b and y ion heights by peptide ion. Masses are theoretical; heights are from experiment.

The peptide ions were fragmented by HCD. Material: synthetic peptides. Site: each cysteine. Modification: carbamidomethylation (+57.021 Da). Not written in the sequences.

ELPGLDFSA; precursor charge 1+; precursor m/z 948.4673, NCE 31
859.42 [1] (b8),
819.42 [1] (y8),
772.39 [4] (b7),
706.34 [100] (y7),
609.29 [1] (y6),
552.27 [3] (y5),
510.29 [4] (b5),
439.18 [1] (y4),
397.21 [8] (b4),
324.16 [3] (y3),
243.13 [5] (b2),
177.09 [3] (y2)

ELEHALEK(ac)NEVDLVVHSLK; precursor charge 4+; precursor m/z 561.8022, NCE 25
1138.65 [2] (y10),
1106.55 [2] (b9),
1009.60 [9] (y9),
992.50 [4] (b8),
910.54 [25] (y8),
868.48 [2] (y15 2+),
822.40 [23] (b7),
795.51 [11] (y7),
781.89 [4] (b13 2+),
776.42 [15] (y13 2+),
725.35 [7] (b12 2+),
711.90 [42] (y12 2+),
705.72 [3] (y18 3+),
693.36 [7] (b6),
682.42 [23] (y6),
668.02 [16] (y17 3+),
667.83 [2] (b11 2+),
662.34 [9] (b17 3+),
633.33 [1] (b16 3+),
626.85 [100] (y11 2+),
625.01 [2] (y16 3+),
583.36 [37] (y5),
580.27 [5] (b5),
569.83 [52] (y10 2+),
555.65 [6] (y14 3+),
553.78 [5] (b9 2+),
517.95 [5] (y13 3+),
505.31 [95] (y9 2+),
496.76 [7] (b8 2+),
484.29 [19] (y4),
474.94 [32] (y12 3+),
455.77 [49] (y8 2+),
418.23 [6] (y11 3+),
411.70 [1] (b7 2+),
398.26 [19] (y7 2+),
347.23 [10] (y3),
341.72 [7] (y6 2+),
292.18 [2] (y5 2+),
260.20 [2] (y2),
243.13 [4] (b2),
147.11 [7] (y1)

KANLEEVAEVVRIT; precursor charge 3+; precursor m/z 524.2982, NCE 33
984.50 [4] (b9),
886.54 [2] (y8),
855.46 [12] (b8),
787.47 [33] (y7),
784.42 [30] (b7),
716.43 [53] (y6),
685.35 [58] (b6),
669.87 [5] (b12 2+),
587.39 [72] (y5),
556.31 [19] (b5),
488.32 [100] (y4),
427.27 [15] (b4),
394.24 [2] (y7 2+),
392.71 [5] (b7 2+),
389.25 [39] (y3),
343.18 [9] (b6 2+),
314.18 [6] (b3),
294.20 [10] (y5 2+),
278.66 [5] (b5 2+),
244.66 [3] (y4 2+),
233.15 [7] (y2),
200.14 [5] (b2),
120.07 [16] (y1)

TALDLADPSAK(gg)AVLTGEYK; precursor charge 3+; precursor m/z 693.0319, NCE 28
1492.76 [7] (y13),
1377.74 [19] (y12),
1280.68 [5] (y11),
1193.65 [6] (y10),
1122.62 [6] (y9),
988.52 [5] (y18 2+),
955.47 [6] (b10),
953.00 [34] (y17 2+),
896.46 [40] (y16 2+),
880.48 [25] (y8),
838.95 [22] (y15 2+),
809.44 [17] (y7),
782.40 [26] (y14 2+),
746.89 [21] (y13 2+),
710.37 [28] (y6),
700.35 [7] (b7),
689.37 [100] (y12 2+),
684.36 [12] (b13 2+),
640.85 [5] (y11 2+),
597.29 [19] (y5),
585.32 [6] (b6),
496.24 [11] (y4),
401.20 [19] (b4),
310.18 [10] (y2),
286.18 [7] (b3),
173.09 [39] (b2),
147.11 [10] (y1)

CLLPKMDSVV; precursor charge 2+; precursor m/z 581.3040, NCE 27
1044.52 [23] (b9),
945.45 [56] (b8),
888.49 [57] (y8),
775.40 [92] (y7),
743.39 [17] (b6),
678.35 [6] (y6),
473.23 [11] (b8 2+),
388.20 [6] (y7 2+),
387.21 [55] (b3),
274.12 [100] (b2),
217.15 [11] (y2),
118.09 [32] (y1)

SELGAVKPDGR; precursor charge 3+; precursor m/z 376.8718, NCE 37
799.44 [9] (y8),
742.42 [3] (y7),
671.38 [8] (y6),
572.32 [25] (y5),
456.77 [1] (y9 2+),
444.22 [77] (y4),
400.22 [8] (y8 2+),
347.17 [9] (y3),
336.20 [2] (y6 2+),
286.66 [8] (y5 2+),
232.14 [100] (y2),
222.61 [3] (y4 2+),
217.08 [22] (b2),
175.12 [13] (y1)

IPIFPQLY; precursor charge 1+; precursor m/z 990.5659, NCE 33
877.48 [14] (y7),
809.49 [5] (b7),
696.41 [28] (b6),
667.34 [37] (y5),
520.28 [100] (y4),
471.30 [42] (b4),
324.23 [26] (b3),
211.14 [40] (b2),
182.08 [7] (y1)